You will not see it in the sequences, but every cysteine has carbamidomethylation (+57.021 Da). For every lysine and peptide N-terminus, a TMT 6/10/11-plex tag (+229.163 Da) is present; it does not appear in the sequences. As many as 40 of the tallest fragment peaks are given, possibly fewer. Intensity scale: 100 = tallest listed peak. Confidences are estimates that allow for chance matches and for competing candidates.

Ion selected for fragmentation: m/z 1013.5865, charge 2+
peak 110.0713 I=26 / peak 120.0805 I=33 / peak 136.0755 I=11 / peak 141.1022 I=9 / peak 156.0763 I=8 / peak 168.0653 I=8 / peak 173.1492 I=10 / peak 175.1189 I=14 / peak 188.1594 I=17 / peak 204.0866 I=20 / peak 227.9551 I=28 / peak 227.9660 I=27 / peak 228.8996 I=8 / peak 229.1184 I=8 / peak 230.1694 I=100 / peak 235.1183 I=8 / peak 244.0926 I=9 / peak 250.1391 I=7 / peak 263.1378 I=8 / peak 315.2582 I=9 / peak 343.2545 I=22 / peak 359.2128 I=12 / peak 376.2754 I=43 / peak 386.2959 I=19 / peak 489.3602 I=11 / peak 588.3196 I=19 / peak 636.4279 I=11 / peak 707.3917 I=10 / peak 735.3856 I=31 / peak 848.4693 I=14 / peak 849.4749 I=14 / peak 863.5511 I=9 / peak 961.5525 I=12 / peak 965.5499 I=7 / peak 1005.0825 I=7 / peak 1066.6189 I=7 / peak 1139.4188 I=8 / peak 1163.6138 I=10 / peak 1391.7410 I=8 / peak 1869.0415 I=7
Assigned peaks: F immonium = 120.0805 | cleaved tag = 230.1694 | b1 = 359.2128 | y1 = 376.2754 | y2 = 489.3602 | b3 = 588.3196 | y3 = 636.4279 | a4 = 707.3917 | b4 = 735.3856 | b5 = 848.4693 | b5 13C = 849.4749 | y5 = 863.5511 | b6 = 961.5525 | b8 = 1163.6138
ID: ETQFLLSDQVFIK (very high)
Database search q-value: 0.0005
Species: Drosophila melanogaster
Measured neutral mass: 2025.158 Da
Residues the ladder does not order: T2-Q3, S7-D8, Q9-V10

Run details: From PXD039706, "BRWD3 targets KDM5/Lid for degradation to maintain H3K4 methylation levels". Organism of origin: Drosophila melanogaster. The study asks how the Cul4-DDB1 substrate receptor BRWD3 controls H3K4 methylation in Drosophila. Anti-HA immunoprecipitates from embryos expressing BRWD3-HA and from Oregon-R control embryos (three biological replicates each) were TMT-labelled, pooled and analysed together to find BRWD3 interactors. Conditions of this sample: material: embryos; time: 18-24 h after egg laying; extract: anti-HA immunoprecipitation; mixed conditions: BRWD3-HA IP and Oregon-R control IP, 3 replicates each. The protease used was trypsin. The measurements used Orbitrap Fusion as the mass spectrometer and HCD for fragmentation.